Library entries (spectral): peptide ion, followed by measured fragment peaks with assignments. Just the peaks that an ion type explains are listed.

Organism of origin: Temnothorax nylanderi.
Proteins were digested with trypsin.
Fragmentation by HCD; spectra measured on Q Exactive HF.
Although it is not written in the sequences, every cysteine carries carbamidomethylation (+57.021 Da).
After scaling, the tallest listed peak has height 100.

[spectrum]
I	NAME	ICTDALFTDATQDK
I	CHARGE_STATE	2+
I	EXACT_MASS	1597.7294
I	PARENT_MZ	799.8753
Product m/z,INTENSITY,label
1325.622,60,y12
1224.571,41,y11
1109.551,32,y10
1038.508,68,y9
925.430,100,y8
778.364,69,y7
677.313,38,y6
562.286,35,y5
491.248,28,y4
448.151,39,internal CTDA
390.196,16,y3
377.113,36,internal CTD
300.155,12,internal DAL
288.120,21,internal TDA
274.123,61,b2
262.141,14,y2
246.129,17,a2
Confidence in the match: 99%

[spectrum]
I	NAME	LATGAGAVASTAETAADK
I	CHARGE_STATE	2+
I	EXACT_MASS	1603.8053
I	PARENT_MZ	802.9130
Product m/z,INTENSITY,label
1420.681,11,y16
1319.632,14,y15
1262.611,13,y14
1191.591,64,y13
1134.567,25,y12
1063.524,70,y11
1045.504,10,y11-H2O
964.462,100,y10
893.419,53,y9
806.392,18,y8
634.301,13,y6
623.341,11,b8-H2O
542.292,15,b7
524.284,19,b7-H2O
505.261,34,y5
453.247,14,b6-H2O
404.213,18,y4
396.223,13,b5-H2O
333.179,17,y3
301.153,11,internal ATGA
262.139,10,y2
257.123,8,internal GAGA
230.114,26,internal ATG
212.103,18,internal ATG-H2O
185.129,29,b2
157.134,21,a2
Confidence in the match: 99%

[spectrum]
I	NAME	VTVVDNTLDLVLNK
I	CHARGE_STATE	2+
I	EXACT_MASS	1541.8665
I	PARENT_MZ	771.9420
Product m/z,INTENSITY,label
1243.698,26,y11
1144.623,34,y10
701.422,27,y6
586.399,17,y5
473.302,17,y4
374.239,37,y3
300.195,18,b3
282.182,100,b3-H2O
261.156,48,y2
244.132,16,y2-NH3
229.119,29,internal LD
215.140,22,internal TL
201.123,94,b2
183.114,64,b2-H2O
173.129,52,a2
Confidence in the match: 99%